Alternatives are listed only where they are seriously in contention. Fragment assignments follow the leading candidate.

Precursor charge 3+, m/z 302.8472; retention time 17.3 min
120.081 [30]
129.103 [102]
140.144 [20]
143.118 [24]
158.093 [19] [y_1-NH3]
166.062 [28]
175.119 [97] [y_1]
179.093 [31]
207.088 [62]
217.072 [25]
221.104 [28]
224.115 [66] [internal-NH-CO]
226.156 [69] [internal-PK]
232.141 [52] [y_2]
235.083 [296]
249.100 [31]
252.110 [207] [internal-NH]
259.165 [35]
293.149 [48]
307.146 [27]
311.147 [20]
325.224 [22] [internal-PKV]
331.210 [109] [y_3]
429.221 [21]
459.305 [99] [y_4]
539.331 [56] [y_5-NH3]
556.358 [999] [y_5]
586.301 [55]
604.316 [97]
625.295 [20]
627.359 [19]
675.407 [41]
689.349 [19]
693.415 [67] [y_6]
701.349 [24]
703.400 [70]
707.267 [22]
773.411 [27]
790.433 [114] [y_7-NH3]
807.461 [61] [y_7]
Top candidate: VNHPKVGR
Estimated probability: 99%
Modifications: none
Monoisotopic mass: 905.5195 Da
Precursor error: +0.3 ppm
Bonds covered: 7 of 7
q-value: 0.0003
Source protein: Double-stranded RNA-specific adenosine deaminase (ADAR, P55265)
Location: 1101-1108
Organism: Homo sapiens
Neutral mass: 905.520 Da

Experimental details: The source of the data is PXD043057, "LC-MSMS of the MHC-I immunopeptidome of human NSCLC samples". The material is from Homo sapiens. The sample: material: lung tumor tissue; clinical group: non-small cell lung carcinoma; extract: MHC class I immunoprecipitation (W6/32), eluted peptides. Take into account that no protease digestion was applied to these peptides. Measurements were performed with orbitrap as the instrument.